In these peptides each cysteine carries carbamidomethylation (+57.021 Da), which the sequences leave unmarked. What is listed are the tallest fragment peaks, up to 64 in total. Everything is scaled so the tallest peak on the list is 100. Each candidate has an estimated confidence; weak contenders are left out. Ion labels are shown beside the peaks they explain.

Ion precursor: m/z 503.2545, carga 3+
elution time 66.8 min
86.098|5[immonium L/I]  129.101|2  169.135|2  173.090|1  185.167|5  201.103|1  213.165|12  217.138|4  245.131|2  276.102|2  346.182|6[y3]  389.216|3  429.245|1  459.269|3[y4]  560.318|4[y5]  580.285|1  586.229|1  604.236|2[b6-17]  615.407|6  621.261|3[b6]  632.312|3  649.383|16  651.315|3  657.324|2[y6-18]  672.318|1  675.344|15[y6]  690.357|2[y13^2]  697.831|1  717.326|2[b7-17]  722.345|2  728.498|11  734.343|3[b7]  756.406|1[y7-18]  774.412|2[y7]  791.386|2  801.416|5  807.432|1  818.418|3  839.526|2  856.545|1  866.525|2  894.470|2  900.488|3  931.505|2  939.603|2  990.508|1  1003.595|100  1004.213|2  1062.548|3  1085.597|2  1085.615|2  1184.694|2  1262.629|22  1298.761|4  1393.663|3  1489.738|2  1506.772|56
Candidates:
1. QNFSSGIVDTIGNR (0.90)
Modified residues: none
Calculated mass: 1506.7427 Da
Precursor mass error: -0.7 ppm
Bond coverage: 7 of 13
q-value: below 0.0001
Measured neutral mass: 1506.742 Da

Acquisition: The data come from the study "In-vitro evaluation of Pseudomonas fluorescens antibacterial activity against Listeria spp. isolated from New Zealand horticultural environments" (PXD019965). Source organism: Pseudomonas fluorescens. Pseudomonas fluorescens isolates from an apple packhouse that inhibit Listeria on solid media were profiled by whole-cell lysate proteomics to compare secretion system proteins, especially the type VI secretion system, among strains. Four strains were analysed. Sample conditions: material: cells; medium: BHI broth; time: 24 h growth; extract: whole-cell lysate, tryptic digest. Peptides were produced with trypsin as the protease. MS instrument: TripleTOF 6600.